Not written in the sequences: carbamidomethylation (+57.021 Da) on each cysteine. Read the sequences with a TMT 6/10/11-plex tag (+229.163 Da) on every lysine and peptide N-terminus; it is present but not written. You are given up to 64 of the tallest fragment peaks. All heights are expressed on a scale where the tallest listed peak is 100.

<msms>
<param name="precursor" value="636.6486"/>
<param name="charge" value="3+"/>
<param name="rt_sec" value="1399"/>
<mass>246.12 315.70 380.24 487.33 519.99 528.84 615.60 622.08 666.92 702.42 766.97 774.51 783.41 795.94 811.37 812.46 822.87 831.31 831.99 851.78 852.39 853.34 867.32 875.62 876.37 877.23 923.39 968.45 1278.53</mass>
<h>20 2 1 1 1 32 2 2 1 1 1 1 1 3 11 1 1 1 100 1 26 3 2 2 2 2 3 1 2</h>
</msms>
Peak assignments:
246.12,y2 +AR
528.84,y9++
852.39,b5
923.39,b6 +A
1278.53,b9 +PEE
831.99,b12++ +IRD
853.34,b5 M+1
Putative peptide: EQYSDAPEEIRDAR
Posterior probability: 0.99
Next best: nothing close
PTMs: only the fixed ones
Calculated mass: 1906.9224 Da
Error: +0.8 ppm
Intensity explained: 82%
Protein: Neuroguidin (NGDN, Q8NEJ9)
Residues: 211-224
Species: Homo sapiens
Residues the ladder does not order: E1-D5, P7-E9, I10-D12, A13-R14

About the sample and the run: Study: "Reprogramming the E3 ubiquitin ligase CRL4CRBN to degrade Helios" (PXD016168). The sample was sourced from Homo sapiens. Proteolysis: trypsin. The mass spectrometer used was Orbitrap Fusion Lumos, with CID as the fragmentation method. Fragments were measured at unit resolution, so match them within 0.5 m/z.